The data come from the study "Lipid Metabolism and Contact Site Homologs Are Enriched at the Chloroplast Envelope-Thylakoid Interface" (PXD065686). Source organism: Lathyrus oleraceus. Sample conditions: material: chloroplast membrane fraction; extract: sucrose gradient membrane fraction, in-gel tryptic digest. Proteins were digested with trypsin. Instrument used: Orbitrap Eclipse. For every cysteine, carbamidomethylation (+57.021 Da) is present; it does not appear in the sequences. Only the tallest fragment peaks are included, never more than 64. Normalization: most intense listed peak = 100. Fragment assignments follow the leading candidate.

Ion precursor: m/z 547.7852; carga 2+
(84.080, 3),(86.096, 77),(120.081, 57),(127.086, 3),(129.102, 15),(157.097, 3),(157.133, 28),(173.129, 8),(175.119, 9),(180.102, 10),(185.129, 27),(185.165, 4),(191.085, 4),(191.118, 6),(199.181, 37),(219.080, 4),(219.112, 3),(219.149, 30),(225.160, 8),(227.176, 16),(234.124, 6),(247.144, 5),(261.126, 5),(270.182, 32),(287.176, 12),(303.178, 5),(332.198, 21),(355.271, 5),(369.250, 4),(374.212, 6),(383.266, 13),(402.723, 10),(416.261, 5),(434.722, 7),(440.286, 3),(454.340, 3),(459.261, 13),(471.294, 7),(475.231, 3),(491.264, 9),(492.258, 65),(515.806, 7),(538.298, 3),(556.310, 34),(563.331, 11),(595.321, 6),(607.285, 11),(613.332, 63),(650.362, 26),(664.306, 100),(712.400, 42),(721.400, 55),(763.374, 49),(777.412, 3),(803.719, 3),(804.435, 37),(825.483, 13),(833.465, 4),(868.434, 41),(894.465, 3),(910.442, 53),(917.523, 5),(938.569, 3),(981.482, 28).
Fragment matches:
86.096 → L/I immonium
120.081 → F immonium
129.102 → int VG-CO
157.097 → int VG
157.133 → a2+
175.119 → y1+
185.129 → b2+
191.118 → int AF-CO
219.112 → int AF
219.149 → int FV-CO
247.144 → int FV
261.126 → int PY
332.198 → b3+
475.231 → y4-NH3+
492.258 → y4+
607.285 → y5+
664.306 → y6+
763.374 → y7+
910.442 → y8+
981.482 → y9+
Possible identities:
  IAFVGDGPYR | 99%
Modifications: none
Formula: C51H75N13O14
Precursor mass error: +0.2 ppm
Share of listed intensity explained: 50%
Bonds covered: 7 of 9
Source protein: Sulfoquinovosyl transferase sqd2 (KIW84_034248, A0A9D4XY39)
Protein positions: 338-347
Order not shown by the fragments: G7-Y9
Likely co-fragmented peptide: ILM[Oxidation]ASFIQR, 2+, precursor 547.81. Ions: b2+ 227.176, y2+ 303.178, b3+ 374.212, y3+ 416.261, y4+ 563.331, y5+ 650.362, y6+ 721.400, y7+ 868.434